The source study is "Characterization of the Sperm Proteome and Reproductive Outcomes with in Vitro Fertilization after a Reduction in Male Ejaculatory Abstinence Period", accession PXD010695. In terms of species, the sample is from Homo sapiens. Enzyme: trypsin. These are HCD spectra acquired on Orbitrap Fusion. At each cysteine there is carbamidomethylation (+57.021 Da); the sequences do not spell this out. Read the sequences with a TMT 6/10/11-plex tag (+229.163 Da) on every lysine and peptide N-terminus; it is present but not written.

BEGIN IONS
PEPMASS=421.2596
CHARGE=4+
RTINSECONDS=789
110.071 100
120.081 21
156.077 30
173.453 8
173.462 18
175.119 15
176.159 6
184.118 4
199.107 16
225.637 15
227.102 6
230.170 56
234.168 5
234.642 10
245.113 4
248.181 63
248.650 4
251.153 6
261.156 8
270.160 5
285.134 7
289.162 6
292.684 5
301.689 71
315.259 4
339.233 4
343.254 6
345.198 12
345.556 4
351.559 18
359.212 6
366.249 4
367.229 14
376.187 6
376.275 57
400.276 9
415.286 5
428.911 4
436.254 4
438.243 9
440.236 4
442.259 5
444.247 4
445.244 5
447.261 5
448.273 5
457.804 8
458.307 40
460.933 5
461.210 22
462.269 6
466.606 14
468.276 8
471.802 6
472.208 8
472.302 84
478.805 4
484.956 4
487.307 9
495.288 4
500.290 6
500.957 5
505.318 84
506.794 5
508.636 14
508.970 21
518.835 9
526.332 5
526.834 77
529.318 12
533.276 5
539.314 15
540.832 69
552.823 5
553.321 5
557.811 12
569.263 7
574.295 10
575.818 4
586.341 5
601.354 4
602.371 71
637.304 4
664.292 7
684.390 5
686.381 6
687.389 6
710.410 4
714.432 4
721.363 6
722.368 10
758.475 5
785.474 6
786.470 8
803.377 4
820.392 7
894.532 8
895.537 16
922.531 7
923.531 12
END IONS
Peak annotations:
| m/z | ion |
|---|---|
| 110.07 | imm. H |
| 472.30 | b(5)++ |
| 505.32 | y(2)+ |
| 301.69 | y(3)++ |
| 602.37 | y(3)+ |
| 540.83 | b(6)++ |
| 376.28 | y(1)+ |
| 230.17 | cleaved tag |
| 199.11 | internal PE-CO |
| 529.32 | b(3)+ |
| 400.28 | b(2)+ |
| 487.31 | y(2)-H2O+ |
| 343.25 | b(1)+ |
| 227.10 | internal PE |
| 292.68 | y(3)-H2O++ |
| 586.34 | b(4)+ |
| 447.26 | y(8)+++ |
| 415.29 | internal GK |
| 601.35 | internal GEGK |
| 315.26 | a(1)+ |
| 436.25 | b(8)+++ |
First choice: LGEGKHPEK - 0.99
Modified residues: only the fixed ones
Elemental formula: C67[13C]12H131N16[15N]3O20
Precursor mass error: -2.3 ppm
Matched intensity: 46%
Protein match: AP2-associated protein kinase 1 (AAK1, Q2M2I8)
Protein's organism: Homo sapiens
Stretches of unproven order: none
Probable co-eluting peptide: HTAFIGDRN, 3+, precursor 420.56. Ions: y(2)+ 289.16, y(4)+ 461.21, b(2)+ 468.28, b(3)+ 539.31, y(5)+ 574.30, b(4)+ 686.38, y(6)+ 721.36